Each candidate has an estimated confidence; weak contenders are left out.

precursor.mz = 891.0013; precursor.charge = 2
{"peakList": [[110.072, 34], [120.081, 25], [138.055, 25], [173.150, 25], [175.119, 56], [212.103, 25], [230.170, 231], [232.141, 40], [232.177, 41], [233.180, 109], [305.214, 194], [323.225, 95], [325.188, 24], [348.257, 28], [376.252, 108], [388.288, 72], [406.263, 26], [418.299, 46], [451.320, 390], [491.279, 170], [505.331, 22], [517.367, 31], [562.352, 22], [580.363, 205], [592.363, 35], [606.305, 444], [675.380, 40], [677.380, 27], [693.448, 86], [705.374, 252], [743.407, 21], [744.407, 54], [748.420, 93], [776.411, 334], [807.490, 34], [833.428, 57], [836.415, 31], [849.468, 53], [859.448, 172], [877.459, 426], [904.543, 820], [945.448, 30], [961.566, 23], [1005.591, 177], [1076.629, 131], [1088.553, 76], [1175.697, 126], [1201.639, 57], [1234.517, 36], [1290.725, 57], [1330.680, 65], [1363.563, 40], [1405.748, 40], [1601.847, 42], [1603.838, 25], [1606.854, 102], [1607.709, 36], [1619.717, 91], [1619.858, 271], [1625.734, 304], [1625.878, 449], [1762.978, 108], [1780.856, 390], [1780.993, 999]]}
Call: (tmtpro)-ADDVATPNIEK(tmtpro)
Estimated confidence: secure
Formula: C65[13C]14H131N15[15N]4O26
Precursor error: +0.9 ppm
Matched intensity: 65%
Cleavages seen: 10 of 10
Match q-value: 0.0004
Source protein: Synaptopodin isoform X1 (SYNPO, A0A9F3QRD2)
Residues: 351-361
Stretches of unproven order: none
Peak labels:
451.320  y1+ +K(tmtpro)
580.363  y2+ +E
693.448  y3+ +I
807.490  y4+ +N
904.543  y5+ +P
1005.591  y6+ +T
1076.629  y7+ +A
1175.697  y8+ +V
1290.725  y9+ +D
1405.748  y10+ +D
376.252  b1+ +(tmtpro)-A
491.279  b2+ +D
606.305  b3+ +D
705.374  b4+ +V
776.411  b5+ +A
877.459  b6+ +T
1088.553  b8+ +PN
1201.639  b9+ +I
1330.680  b10+ +E
562.352  y2-H2O+
859.448  b6-H2O+
348.257  a1+
677.380  a4+
748.420  a5+
849.468  a6+
1780.993  p+
212.103  PN internal
325.188  PNI internal
305.214  intact tag

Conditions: The biological material was derived from Python bivittatus. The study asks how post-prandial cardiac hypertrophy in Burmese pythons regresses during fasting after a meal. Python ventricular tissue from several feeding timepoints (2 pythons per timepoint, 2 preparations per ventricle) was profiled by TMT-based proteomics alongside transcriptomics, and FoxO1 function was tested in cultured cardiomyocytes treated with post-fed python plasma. Sample details: material: heart ventricle tissue; mixed: pooled feeding timepoints (TMT multiplex). Digestion protease: trypsin. Instrument: Q Exactive HF-X. The peak lists were processed by MaxQuant, which moves fragments of known charge to their 1+ m/z.